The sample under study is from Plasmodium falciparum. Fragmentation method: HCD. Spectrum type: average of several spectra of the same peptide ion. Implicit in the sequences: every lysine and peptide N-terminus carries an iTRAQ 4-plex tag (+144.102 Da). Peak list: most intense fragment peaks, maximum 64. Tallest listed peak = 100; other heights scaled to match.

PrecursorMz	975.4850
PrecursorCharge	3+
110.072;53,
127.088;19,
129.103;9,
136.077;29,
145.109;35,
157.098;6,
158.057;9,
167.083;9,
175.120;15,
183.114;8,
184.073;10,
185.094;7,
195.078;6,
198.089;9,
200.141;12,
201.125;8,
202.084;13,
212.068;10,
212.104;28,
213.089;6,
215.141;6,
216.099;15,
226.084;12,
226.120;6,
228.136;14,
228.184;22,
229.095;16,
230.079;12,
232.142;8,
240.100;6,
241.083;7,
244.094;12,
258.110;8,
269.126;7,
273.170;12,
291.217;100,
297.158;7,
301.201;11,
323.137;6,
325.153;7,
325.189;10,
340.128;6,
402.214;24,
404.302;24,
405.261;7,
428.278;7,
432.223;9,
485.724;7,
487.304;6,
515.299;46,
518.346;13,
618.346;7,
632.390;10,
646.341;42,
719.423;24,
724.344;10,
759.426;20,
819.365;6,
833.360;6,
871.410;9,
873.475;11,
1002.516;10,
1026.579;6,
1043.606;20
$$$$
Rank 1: QELMLNEM(+15.99)NTM(+15.99)LQEPNISNNLK
How sure: 99%
Mods: oxidation on M8 and oxidation on M11
Elemental formula: C116[13C]6H206N32[15N]2O42S3
Calculated monoisotopic mass: 2923.4333 Da
Matched intensity: 45%
Cleavages seen: 13 of 21
Protein match: Aminopeptidase N (M1AAP, O96935)
Order not shown by the fragments: M8-E14, P15-I17
Fragment annotation: 145.109: cleaved tag, 273.170: b1+, 291.217: y1+, 325.189: int(PNI), 402.214: b2+, 404.302: y2+, 487.304: a3+, 515.299: b3+, 518.346: y3+, 618.346: a4+, 632.390: y4+, 646.341: b4+, 719.423: y5+, 759.426: b5+, 873.475: b6+, 1002.516: b7+, 1026.579: y8-NH3+, 1043.606: y8+